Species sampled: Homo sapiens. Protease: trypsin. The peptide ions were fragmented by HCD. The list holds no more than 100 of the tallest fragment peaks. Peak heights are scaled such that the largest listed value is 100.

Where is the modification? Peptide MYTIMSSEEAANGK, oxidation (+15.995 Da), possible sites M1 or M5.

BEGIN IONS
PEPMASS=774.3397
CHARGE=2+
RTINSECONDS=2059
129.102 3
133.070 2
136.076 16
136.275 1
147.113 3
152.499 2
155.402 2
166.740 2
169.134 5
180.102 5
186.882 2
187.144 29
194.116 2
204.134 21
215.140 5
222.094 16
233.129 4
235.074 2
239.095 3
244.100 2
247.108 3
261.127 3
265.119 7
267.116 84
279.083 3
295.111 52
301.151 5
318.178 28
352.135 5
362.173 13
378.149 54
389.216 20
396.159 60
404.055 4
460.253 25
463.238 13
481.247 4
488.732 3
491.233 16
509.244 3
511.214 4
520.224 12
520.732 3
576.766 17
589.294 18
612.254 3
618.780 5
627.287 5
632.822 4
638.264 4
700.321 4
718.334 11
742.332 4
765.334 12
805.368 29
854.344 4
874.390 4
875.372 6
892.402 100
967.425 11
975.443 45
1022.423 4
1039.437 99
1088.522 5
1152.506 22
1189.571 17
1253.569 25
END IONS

The site turns out to be M5: MYTIM[+15.9949]SSEEAANGK. The evidence from b2 at 295.111, b3 at 396.159 and y10 at 1039.437 fits M5 and not M1.

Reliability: 99%
Peak assignments: 129.102 is y1-H2O, 136.076 is Imm-Y, 147.113 is y1, 187.144 is internal TI-CO, 204.134 is y2, 215.140 is internal TI, 235.074 is internal M[+15.9949]S, 247.108 is internal YT-H2O, 261.127 is internal IM[+15.9949], 265.119 is internal YT, 267.116 is a2, 295.111 is b2, 301.151 is y3-NH3, 318.178 is y3, 362.173 is internal TIM[+15.9949], 378.149 is b3-H2O, 389.216 is y4, 396.159 is b3, 460.253 is y5, 481.247 is a4, 491.233 is b4-H2O, 509.244 is b4, 511.214 is y10-H2O^2, 520.224 is y10^2, 576.766 is y11^2, 589.294 is y6, 618.780 is y12-NH3^2, 627.287 is y12^2, 638.264 is b5-H2O, 700.321 is y7-H2O, 718.334 is y7, 765.334 is prec-H2O^2, 805.368 is y8, 874.390 is y9-H2O, 875.372 is y9-NH3, 892.402 is y9, 975.443 is y10-CH4SO, 1039.437 is y10, 1088.522 is y11-CH4SO, 1189.571 is y12-CH4SO, 1253.569 is y12